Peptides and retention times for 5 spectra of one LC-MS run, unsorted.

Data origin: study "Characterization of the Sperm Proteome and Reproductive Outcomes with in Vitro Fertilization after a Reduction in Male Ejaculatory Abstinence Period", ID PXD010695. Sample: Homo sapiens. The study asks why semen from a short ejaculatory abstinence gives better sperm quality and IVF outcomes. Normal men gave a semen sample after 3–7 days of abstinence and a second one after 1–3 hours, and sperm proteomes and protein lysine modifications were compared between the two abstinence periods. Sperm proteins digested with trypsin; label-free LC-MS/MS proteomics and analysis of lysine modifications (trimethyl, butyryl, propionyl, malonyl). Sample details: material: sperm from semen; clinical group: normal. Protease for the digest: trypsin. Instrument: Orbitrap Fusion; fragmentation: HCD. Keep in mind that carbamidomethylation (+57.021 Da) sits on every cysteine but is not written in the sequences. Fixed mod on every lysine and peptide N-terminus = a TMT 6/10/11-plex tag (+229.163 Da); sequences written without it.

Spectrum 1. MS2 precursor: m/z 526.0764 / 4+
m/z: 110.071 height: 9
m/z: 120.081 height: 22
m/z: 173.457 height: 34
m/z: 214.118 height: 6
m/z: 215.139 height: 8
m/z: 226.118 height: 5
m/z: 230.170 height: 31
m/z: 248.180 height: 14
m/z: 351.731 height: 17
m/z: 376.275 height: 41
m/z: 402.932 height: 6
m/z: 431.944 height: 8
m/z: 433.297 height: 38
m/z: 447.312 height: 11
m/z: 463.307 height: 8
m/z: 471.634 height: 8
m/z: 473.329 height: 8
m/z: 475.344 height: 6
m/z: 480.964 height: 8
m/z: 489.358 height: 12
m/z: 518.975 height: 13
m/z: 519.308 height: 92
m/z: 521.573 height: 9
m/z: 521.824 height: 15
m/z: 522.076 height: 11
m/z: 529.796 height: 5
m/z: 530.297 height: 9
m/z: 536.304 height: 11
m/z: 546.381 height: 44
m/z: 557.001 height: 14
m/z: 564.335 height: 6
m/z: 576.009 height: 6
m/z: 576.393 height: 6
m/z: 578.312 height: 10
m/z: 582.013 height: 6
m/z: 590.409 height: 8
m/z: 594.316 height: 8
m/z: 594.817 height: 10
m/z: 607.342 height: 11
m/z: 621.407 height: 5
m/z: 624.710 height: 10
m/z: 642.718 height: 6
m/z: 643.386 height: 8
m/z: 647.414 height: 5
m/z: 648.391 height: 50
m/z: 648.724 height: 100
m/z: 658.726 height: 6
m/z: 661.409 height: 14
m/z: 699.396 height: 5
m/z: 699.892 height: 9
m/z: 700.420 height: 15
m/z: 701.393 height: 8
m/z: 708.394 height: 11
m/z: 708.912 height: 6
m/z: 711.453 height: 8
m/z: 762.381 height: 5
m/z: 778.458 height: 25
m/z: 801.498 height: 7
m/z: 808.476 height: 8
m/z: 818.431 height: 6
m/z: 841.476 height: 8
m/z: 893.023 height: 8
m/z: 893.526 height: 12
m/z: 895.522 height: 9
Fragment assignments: F immonium = 120.08, whole tag = 230.17, b2++ = 351.73, y1 = 376.28, b4+++ = 402.93, b5+++ = 431.94, y2 = 433.30, b6+++ = 480.96, b7+++ = 519.31, p-H2O++++ = 521.57, p-NH3++++ = 521.82, p-NH3++++ isotope = 522.08, y3 = 546.38, b8+++ = 557.00, b9+++ = 576.01, b5++ = 647.41, y4 = 661.41, y8++ = 700.42, b7++ = 778.46, y5 = 808.48
Peptide candidates:
1) KDKFSFDLGK [very high]
Eluted at 24.4 min

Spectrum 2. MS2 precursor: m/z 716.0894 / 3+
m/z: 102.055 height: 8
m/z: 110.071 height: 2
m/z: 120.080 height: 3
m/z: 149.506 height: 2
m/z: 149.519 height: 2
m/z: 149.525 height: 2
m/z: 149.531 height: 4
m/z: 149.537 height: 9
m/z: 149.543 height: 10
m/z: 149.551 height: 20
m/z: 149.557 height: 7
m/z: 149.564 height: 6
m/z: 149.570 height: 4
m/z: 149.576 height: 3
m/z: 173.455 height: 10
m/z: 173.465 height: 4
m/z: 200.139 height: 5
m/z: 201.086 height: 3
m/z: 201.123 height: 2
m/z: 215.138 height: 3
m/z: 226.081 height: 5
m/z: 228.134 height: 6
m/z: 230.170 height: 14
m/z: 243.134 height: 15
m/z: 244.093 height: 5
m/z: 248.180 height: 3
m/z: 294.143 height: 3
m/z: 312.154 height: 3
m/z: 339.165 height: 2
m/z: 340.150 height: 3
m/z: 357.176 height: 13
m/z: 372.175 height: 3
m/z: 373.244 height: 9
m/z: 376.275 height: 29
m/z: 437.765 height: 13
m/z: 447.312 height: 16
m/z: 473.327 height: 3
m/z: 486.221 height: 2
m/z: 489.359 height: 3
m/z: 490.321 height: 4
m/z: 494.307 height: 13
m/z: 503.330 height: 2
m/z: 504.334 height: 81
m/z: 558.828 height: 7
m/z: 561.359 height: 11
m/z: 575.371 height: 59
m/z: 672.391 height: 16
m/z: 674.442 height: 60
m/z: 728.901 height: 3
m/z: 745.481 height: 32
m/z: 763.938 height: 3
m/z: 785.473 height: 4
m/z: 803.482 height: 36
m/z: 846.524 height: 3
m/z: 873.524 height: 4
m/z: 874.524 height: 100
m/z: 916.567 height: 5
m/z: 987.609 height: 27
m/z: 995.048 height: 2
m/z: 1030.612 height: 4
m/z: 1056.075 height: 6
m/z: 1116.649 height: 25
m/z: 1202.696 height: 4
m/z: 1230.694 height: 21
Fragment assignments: E immonium = 102.06, F immonium = 120.08, int(NI-CO) = 200.14, int(AE) = 201.09, int(EL-CO) = 215.14, int(EN-H2O) = 226.08, int(NI) = 228.13, whole tag = 230.17, int(EL) = 243.13, int(EN) = 244.09, int(LEN-H2O) = 339.17, int(LEN) = 357.18, int(ELE) = 372.18, y1 = 376.28, y2 = 447.31, int(ELEN) = 486.22, b2 = 490.32, y3 = 504.33, b3 = 561.36, y4 = 575.37, b4 = 674.44, b5 = 745.48, y6-H2O = 785.47, y6 = 803.48, a6 = 846.52, b6 = 874.52, y7 = 916.57, b7 = 987.61, y8 = 1030.61, b8 = 1116.65, a9 = 1202.70, b9 = 1230.69
Peptide candidates:
1) LFALAELENIEVAGAK [very high]
Eluted at 36.3 min

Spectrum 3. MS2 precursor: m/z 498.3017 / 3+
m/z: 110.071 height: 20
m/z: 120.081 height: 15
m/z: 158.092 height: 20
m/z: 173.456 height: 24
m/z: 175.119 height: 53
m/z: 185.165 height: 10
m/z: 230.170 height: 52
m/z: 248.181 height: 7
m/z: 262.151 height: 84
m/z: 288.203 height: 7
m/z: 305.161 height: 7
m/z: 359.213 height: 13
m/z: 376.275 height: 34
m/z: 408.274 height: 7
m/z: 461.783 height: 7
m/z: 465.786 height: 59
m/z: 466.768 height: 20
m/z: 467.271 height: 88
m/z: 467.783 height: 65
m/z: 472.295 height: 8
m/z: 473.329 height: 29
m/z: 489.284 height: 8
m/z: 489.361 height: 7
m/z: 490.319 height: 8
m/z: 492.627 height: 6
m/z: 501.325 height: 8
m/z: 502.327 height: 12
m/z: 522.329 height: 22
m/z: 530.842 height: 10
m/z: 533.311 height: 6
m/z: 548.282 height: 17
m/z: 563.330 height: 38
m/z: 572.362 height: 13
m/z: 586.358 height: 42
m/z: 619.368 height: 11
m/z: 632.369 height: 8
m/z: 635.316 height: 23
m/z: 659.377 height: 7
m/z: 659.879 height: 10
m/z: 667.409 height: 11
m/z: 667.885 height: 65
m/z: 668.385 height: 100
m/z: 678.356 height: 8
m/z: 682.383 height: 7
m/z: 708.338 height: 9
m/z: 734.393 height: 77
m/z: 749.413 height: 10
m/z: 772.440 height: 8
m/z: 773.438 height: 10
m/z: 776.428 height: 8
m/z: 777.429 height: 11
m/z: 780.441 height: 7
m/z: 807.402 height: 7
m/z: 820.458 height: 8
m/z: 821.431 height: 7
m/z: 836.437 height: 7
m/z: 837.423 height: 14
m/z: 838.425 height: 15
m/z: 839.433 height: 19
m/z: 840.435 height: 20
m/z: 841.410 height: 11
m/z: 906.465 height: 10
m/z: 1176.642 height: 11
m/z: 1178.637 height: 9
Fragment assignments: F immonium = 120.08, y1-NH3 = 158.09, y1 = 175.12, whole tag = 230.17, y2-NH3 = 305.16, b3++ = 408.27, b4++ = 465.79, p-NH3+++ = 492.63, b5++ = 522.33, y4 = 563.33, b6++ = 586.36, y5 = 678.36, y6 = 807.40, y7 = 906.47
Peptide candidates:
1) KVEDLQFR [very high]
Eluted at 20.2 min

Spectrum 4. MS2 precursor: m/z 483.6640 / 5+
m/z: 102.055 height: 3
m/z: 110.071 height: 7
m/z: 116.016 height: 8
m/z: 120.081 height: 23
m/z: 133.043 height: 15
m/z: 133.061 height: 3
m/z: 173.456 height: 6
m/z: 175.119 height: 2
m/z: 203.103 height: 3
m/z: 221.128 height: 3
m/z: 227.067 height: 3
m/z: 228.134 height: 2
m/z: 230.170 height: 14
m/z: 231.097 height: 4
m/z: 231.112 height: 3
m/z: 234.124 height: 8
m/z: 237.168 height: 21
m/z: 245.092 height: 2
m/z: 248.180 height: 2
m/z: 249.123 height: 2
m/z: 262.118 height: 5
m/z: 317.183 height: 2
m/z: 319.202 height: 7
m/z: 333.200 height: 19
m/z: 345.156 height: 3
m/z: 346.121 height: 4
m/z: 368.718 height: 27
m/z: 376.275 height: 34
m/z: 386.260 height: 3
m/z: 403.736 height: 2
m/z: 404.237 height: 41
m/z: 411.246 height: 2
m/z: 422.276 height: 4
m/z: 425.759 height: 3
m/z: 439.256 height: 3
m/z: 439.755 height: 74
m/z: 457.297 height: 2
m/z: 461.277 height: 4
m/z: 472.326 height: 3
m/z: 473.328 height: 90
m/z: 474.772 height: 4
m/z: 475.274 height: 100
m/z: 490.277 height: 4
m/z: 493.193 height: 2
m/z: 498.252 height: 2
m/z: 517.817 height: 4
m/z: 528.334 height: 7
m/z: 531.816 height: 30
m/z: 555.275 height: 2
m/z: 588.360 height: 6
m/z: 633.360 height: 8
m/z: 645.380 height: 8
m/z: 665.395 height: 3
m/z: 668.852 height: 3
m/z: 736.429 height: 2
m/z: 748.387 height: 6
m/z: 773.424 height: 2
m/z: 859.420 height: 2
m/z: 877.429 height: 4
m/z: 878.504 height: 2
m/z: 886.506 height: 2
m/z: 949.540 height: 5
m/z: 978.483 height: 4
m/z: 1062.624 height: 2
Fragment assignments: E immonium = 102.06, H immonium = 110.07, F immonium = 120.08, C(cam) immonium = 133.04, int(TE-CO) = 203.10, int(FT-CO) = 221.13, int(IN) = 228.13, whole tag = 230.17, int(TE) = 231.10, int(FT-H2O) = 231.11, int(NF-CO) = 234.12, y2++ = 237.17, int(FT) = 249.12, int(NF) = 262.12, y3++ = 317.18, b4++ = 333.20, b5++ = 368.72, y1 = 376.28, b6++ = 404.24, b7++ = 439.76, b2 = 457.30, y2 = 473.33, b8++ = 475.27, int(FTED) = 493.19, b3 = 528.33, b9++ = 531.82, b10++ = 588.36, y3 = 633.36, b11++ = 645.38, b4 = 665.40, b5 = 736.43, y4 = 748.39, y5-H2O = 859.42, y5 = 877.43, b7 = 878.50, b8 = 949.54, y6 = 978.48, b9 = 1062.62
Peptide candidates:
1) VQAHAAAALINFTEDCPK [very high]
Eluted at 27.7 min

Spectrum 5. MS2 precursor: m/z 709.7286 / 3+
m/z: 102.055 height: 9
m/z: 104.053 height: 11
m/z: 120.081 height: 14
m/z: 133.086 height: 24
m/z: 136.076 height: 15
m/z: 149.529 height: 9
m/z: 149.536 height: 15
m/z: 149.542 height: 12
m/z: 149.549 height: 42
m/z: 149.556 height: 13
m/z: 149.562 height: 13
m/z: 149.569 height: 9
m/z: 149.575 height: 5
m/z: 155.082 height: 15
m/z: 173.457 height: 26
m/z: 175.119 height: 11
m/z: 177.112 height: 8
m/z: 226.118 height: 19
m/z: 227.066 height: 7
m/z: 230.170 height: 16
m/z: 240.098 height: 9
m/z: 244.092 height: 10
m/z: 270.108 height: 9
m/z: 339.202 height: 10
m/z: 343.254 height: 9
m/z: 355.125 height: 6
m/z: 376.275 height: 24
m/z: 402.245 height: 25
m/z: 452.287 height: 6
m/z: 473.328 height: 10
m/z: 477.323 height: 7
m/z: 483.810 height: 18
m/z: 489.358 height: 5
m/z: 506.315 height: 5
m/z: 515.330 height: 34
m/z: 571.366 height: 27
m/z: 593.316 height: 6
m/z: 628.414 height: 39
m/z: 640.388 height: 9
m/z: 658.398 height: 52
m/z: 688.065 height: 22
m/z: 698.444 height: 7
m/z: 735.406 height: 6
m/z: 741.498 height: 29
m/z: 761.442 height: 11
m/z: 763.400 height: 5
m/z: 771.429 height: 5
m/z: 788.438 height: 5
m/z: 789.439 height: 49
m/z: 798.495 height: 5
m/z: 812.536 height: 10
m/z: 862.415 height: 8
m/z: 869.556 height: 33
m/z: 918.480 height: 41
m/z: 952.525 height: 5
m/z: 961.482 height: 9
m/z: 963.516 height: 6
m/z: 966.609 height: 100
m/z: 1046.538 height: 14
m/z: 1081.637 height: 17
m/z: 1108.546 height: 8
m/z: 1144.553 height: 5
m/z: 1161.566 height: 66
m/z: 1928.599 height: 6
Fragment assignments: E immonium = 102.06, M immonium = 104.05, int(PG) = 155.08, y1 = 175.12, int(PGA) = 226.12, whole tag = 230.17, int(QD) = 244.09, int(DPG) = 270.11, int(PGAL) = 339.20, b1 = 343.25, y4 = 402.25, int(PGALL) = 452.29, y10++ = 483.81, y5 = 515.33, b3 = 571.37, y6 = 628.41, b4-H2O = 640.39, b4 = 658.40, y7 = 741.50, a5 = 761.44, b5-H2O = 771.43, b5 = 789.44, y8 = 812.54, y9 = 869.56, b6 = 918.48, y10 = 966.61, b7 = 1046.54, y11 = 1081.64, b8 = 1161.57
Peptide candidates:
1) LLDSMEQDPGALLLGAVR [very high]
Eluted at 35.5 min